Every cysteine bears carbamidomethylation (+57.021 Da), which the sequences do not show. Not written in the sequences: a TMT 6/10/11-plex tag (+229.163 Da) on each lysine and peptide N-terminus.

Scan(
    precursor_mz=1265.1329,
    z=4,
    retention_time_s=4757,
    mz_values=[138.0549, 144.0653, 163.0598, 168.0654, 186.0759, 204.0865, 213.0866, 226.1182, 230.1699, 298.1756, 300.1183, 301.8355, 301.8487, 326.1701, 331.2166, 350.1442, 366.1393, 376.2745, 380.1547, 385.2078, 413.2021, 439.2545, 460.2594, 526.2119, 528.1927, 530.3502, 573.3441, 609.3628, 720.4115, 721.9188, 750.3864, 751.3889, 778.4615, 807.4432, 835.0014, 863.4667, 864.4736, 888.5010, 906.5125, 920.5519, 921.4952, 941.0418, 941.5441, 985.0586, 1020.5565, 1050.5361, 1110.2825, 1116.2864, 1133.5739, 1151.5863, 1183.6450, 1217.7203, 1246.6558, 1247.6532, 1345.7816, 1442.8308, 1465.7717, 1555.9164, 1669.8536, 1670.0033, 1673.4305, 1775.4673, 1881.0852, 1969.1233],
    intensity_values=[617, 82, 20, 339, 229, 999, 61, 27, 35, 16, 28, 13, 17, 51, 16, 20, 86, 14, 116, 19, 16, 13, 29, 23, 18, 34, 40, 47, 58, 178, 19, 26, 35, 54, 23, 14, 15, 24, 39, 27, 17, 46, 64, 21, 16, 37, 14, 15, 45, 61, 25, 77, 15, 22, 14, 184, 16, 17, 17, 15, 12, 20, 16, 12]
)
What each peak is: 376.27 y1 +K | 530.35 y3 +PG | 920.55 y6 +AYR | 1217.72 y9 +PTV | 609.36 y9²⁺ | 1345.78 y10 +Q | 1442.83 y11 +P | 721.92 y11²⁺ | 1555.92 y12 +L | 778.46 y12²⁺ | 835.00 y13²⁺ +I | 1881.09 y15 +PD | 941.04 y15²⁺ | 331.22 b1 +T | 460.26 b2 +E | 573.34 b3 +L | 720.41 b4 +F | 807.44 b5 +S | 906.51 b6 +V | 1020.56 b7 +N | 1465.77 b12 | 888.50 b6-H2O | 1247.65 b10-H2O | 138.05 oxonium HexNAc fragment | 144.07 oxonium HexNAc fragment | 168.07 oxonium HexNAc-2H2O | 186.08 oxonium HexNAc-H2O | 204.09 oxonium HexNAc | 366.14 oxonium HexHexNAc | 528.19 oxonium Hex2HexNAc | 1183.65 Y1³⁺ | 1673.43 Y0²⁺ | 213.09 int PD | 226.12 int PQ | 298.18 int LSP | 300.12 int SPD | 326.17 int PDI | 385.21 int SLSP | 413.20 int LSPD | 439.25 int PDIL | 230.17 whole tag | 941.54 y15²⁺ iso1
Rank 1: TELFSVNGTSLSPDILPQPTVAYRPGK with an N-glycan of about 1712 Da, composition not settled [90%]

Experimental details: The sample is from Haliotis discus hannai. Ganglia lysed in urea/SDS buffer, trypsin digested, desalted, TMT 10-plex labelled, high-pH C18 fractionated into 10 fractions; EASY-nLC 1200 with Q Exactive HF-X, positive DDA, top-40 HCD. Sample details: run type: fraction series; material: cerebral ganglion; time of day: 00:00 (group D) and 12:00 (group L) mixed in TMT set. Enzyme: trypsin. Fragmentation by HCD.